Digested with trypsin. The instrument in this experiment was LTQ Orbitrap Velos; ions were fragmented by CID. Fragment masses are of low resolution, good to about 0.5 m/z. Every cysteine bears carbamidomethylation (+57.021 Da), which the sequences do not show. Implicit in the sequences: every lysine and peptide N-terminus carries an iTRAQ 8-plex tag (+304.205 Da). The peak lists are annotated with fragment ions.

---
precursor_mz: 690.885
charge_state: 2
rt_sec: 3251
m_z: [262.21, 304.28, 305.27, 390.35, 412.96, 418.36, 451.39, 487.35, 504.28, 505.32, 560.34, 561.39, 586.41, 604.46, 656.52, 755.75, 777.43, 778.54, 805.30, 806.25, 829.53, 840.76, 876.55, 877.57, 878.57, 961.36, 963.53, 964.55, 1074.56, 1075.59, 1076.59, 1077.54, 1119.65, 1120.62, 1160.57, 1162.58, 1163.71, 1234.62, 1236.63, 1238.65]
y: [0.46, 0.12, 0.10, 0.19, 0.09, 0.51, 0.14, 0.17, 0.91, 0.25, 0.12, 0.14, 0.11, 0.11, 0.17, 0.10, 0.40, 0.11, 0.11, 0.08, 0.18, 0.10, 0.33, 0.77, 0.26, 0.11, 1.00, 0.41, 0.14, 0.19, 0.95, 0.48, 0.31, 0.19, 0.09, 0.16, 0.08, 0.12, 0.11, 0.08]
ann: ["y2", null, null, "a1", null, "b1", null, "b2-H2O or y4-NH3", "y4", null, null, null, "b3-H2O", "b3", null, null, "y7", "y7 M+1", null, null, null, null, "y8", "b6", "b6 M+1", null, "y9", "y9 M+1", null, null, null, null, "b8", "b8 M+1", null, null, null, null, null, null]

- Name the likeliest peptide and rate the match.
  - LSVSADLESR (confidence 99%)

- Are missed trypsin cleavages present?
  Count: 0.

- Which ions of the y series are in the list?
  y2, y4, y7, y8 and y9.

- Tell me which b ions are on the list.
  b1, b3, b6 and b8.

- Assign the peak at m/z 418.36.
  That peak, m/z 418.36, is b1: the first residue (L), charge 1+.